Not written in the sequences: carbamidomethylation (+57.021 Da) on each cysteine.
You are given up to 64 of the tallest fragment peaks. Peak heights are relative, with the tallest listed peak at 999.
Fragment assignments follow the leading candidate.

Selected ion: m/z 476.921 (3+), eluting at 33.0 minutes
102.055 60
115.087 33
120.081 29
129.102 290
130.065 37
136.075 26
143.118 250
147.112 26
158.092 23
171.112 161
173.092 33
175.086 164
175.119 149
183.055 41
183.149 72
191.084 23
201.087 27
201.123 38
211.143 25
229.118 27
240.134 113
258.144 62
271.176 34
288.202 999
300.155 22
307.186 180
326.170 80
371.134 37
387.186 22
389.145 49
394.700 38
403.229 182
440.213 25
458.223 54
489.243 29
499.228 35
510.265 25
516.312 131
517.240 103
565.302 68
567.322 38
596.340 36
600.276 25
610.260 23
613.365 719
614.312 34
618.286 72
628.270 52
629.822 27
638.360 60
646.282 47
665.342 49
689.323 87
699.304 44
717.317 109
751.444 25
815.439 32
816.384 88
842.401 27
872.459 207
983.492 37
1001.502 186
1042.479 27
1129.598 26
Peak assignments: 175.119 -> y1+ +R | 288.202 -> y2+ +I | 403.229 -> y3+ +D | 516.312 -> y4+ +L | 613.365 -> y5+ +P | 307.186 -> y5++ | 815.439 -> y6+ +W[+15.9949] | 872.459 -> y7+ +G | 1001.502 -> y8+ +E | 1129.598 -> y9+ +K | 565.302 -> y9++ | 629.822 -> y10++ +E | 665.342 -> y11++ +A | 171.112 -> b2+ +VA | 300.155 -> b3+ +E | 614.312 -> b6+ +KEG | 816.384 -> b7+ +W[+15.9949] | 158.092 -> y1-NH3+ | 271.176 -> y2-NH3+ | 596.340 -> y5-NH3+ | 983.492 -> y8-H2O+ | 143.118 -> a2+ | 173.092 -> AE-CO internal | 183.149 -> PL-CO internal | 201.087 -> AE internal | 201.123 -> LD-CO internal | 211.143 -> PL internal | 229.118 -> LD internal | 240.134 -> EK-H2O internal | 258.144 -> EK internal | 326.170 -> PLD internal | 371.134 -> EGW[+15.9949]-H2O internal | 387.186 -> EKE internal | 389.145 -> EGW[+15.9949] internal | 458.223 -> AEKE internal | 517.240 -> KEGW[+15.9949] internal | 102.055 -> imm E
Peptide: VAEKEGW[+15.9949]PLDIR (good)
Elemental formula: C64H101N17O20 | Bond coverage: 11 of 11 | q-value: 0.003 | Protein: Aconitate hydratase, mitochondrial (ACO2, Q99798) | Observed mass: 1427.741 Da

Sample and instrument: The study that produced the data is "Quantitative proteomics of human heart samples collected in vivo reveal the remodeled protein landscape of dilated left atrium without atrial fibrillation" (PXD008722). organism=Homo sapiens. Conditions of this sample: material: right atrium biopsy; clinical group: mitral valve regurgitation; fraction: 12. For digestion, trypsin was used. Which instrument and fragmentation? Q Exactive and HCD.